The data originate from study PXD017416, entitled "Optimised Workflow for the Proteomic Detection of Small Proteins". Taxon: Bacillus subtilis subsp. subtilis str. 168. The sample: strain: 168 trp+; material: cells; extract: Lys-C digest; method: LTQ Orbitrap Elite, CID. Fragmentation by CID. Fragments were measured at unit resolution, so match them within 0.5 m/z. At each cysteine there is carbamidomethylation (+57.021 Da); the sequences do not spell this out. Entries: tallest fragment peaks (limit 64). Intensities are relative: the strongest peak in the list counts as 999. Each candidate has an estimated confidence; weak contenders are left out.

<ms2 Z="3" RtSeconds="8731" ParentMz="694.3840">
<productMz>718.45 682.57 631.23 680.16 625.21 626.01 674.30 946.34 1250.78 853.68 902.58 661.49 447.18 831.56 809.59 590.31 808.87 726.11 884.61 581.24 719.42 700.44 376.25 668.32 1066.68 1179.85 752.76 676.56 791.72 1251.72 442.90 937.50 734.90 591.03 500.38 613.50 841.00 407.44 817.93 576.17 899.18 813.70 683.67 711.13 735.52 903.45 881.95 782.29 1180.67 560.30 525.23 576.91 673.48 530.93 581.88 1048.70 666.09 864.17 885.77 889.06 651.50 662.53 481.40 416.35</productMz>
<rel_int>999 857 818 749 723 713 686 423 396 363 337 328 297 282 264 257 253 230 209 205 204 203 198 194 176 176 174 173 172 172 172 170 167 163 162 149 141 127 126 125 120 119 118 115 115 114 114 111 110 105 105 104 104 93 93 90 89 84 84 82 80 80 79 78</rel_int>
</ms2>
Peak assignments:
376.25: y4
416.35: y9++
447.18: y5
481.40: b9-H2O++
500.38: b4
560.30: y6
590.31: b11++
613.50: b5
631.23: y20+++
661.49: y7
662.53: y7 13C
673.48: b13-H2O++
682.57: b13++
700.44: y8-H2O
711.13: b14++
718.45: y8
719.42: y8 13C
734.90: y16++
791.72: y17++
817.93: b16++
831.56: y9
841.00: y18++
853.68: b17++
881.95: b18++
884.61: y10-H2O
885.77: y10-H2O 13C
902.58: y10
903.45: y10 13C
946.34: y20++
1066.68: b10
1250.78: b12
1251.72: b12 13C
Call: [+43.0058]-FPLVLGGDHSIAIGTLAGTAK [0.85]
Molecular formula: C94H153N25O28
Calculated mass: 2080.1317 Da
Precursor error: -0.7 ppm
Share of listed intensity explained: 55%
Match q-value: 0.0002
Precursor neutral mass: 2080.130 Da
Residues the ladder does not order: P2-L3, G6-S10, T19-K21